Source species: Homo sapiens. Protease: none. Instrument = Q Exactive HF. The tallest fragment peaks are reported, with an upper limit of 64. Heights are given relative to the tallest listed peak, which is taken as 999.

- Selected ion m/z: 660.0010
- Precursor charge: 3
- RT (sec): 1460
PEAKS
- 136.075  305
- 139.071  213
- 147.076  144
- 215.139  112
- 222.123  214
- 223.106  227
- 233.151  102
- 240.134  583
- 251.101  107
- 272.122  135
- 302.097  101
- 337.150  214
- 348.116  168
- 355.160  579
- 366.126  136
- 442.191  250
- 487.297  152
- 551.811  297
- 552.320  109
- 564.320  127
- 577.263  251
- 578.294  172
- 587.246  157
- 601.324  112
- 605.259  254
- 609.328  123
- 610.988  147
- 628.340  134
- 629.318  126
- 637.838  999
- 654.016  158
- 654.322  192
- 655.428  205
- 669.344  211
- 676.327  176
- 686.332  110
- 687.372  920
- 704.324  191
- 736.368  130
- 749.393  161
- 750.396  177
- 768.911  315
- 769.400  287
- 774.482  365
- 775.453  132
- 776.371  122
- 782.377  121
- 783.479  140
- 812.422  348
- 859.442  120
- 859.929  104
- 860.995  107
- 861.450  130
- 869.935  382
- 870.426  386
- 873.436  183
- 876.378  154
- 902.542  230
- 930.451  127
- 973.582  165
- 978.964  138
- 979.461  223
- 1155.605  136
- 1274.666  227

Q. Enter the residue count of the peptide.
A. 18 residues.

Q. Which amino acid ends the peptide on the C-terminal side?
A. Residue: threonine (T).

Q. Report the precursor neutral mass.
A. First m/z − 1.00728, then × 3: 1976.981 Da.

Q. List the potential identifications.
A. (pyro)-QKDSYVGDEAQSKRGILT
Match probability: 99%

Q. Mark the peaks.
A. 637.838 is y12(2+) | 687.372 is y13(2+) | 240.134 is b2 | 355.160 is b3 | 869.935 is y16(2+) | 774.482 is y7 | 812.422 is y15(2+) | 768.911 is y14(2+) | 136.075 is immonium Y | 551.811 is y10(2+) | 605.259 is b5 | 577.263 is a5 | 442.191 is b4 | 902.542 is y8 | 1274.666 is y12 | 223.106 is b2-17 | 222.123 is b2-18 | 337.150 is b3-18 | 654.322 is precursor-17(3+) | 704.324 is b6 | 873.436 is b16(2+) | 676.327 is a6 | 973.582 is y9 | 587.246 is b5-18 | 876.378 is b8 | 487.297 is y9(2+) | 366.126 is int DSY | 272.122 is int VGD | 629.318 is y12-17(2+) | 609.328 is y11(2+) | 215.139 is y2-18 | 251.101 is int SY | 233.151 is y2 | 302.097 is int GDE